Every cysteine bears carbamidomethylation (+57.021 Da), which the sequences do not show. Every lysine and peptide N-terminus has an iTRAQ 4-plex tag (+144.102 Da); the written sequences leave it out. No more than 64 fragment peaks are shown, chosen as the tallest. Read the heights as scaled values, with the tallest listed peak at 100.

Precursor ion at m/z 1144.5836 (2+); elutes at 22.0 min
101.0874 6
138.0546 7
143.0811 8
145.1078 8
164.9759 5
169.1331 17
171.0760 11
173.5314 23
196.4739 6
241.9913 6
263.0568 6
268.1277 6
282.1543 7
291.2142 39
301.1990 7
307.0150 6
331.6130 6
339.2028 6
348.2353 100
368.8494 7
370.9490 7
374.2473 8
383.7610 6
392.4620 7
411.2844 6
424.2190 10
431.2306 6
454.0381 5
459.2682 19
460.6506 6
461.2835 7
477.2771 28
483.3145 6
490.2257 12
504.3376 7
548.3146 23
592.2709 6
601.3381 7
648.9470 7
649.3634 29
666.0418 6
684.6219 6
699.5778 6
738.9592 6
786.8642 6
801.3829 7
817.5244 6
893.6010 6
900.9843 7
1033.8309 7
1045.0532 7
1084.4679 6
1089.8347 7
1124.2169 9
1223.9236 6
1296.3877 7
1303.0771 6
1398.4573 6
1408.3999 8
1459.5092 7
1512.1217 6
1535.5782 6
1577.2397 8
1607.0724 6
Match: SEETKENEGFTVTAEGK
Conf.: probable
Alternative assignments: -
Modifications: only the fixed ones | Precursor error: -0.8 ppm | Species: Homo sapiens | Precursor neutral mass: 2287.153 Da | Residues the ladder does not order: S1-E3, T4-V12
Interpreted peaks: whole tag at 145.1078, y1 at 291.2142, y2 at 348.2353, y3-18 at 459.2682, y3 at 477.2771, b3 at 490.2257, y4 at 548.3146, y5 at 649.3634

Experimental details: The sample originates from Homo sapiens. The study examines the proteomic basis of intracranial aneurysm formation, rupture and subsequent cerebral vasospasm. Pooled brain vessel tissue and serum from three patient subgroups with intracranial aneurysm and a control group without cerebrovascular disorder were compared by iTRAQ labelling, with each run holding all four groups. Conditions of this sample: material: brain vessel tissue; groups in itraq mix: control and three intracranial aneurysm subgroups (pooled). Digest: trypsin. The measurements used LTQ Orbitrap as the mass spectrometer and HCD for fragmentation.